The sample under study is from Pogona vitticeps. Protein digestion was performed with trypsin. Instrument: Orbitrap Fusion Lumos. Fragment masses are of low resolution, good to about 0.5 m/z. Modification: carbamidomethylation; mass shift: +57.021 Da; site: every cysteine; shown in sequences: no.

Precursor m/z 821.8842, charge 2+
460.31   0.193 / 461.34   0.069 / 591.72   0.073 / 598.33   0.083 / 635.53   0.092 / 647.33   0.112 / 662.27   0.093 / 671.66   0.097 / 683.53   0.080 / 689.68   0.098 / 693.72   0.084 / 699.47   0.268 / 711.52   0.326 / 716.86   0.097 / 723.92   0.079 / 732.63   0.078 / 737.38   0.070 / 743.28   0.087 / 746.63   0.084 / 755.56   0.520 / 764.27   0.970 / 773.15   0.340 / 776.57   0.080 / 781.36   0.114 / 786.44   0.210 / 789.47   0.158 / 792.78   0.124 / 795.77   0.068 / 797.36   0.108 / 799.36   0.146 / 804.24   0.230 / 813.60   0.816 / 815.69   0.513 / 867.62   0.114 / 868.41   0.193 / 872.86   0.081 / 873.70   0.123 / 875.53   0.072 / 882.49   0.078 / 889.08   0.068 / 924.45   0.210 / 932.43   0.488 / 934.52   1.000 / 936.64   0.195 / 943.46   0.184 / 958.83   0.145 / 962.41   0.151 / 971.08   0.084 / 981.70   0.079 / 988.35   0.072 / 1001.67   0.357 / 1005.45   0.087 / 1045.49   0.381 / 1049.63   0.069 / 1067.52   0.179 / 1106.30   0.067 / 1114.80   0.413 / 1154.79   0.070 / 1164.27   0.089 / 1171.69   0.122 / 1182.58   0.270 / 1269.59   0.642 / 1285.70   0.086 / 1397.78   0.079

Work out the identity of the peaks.
- 591.72: y10^2
- 598.33: b5
- 635.53: y11^2
- 662.27: y5
- 699.47: y12^2
- 711.52: b6
- 743.28: y6-H2O
- 755.56: b13^2
- 875.53: y7
- 882.49: b8
- 932.43: y8
- 981.70: b9
- 1045.49: y9
- 1182.58: y10
- 1269.59: y11
- 1397.78: y12

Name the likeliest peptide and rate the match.
NMKSHLGNVREQDD
Reliability: very high

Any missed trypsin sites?
Yes: after K3 and R10 (2 in all).

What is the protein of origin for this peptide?
PEST proteolytic signal-containing nuclear protein (PCNP, A0A6J0T0Q1), residues 162 to 175.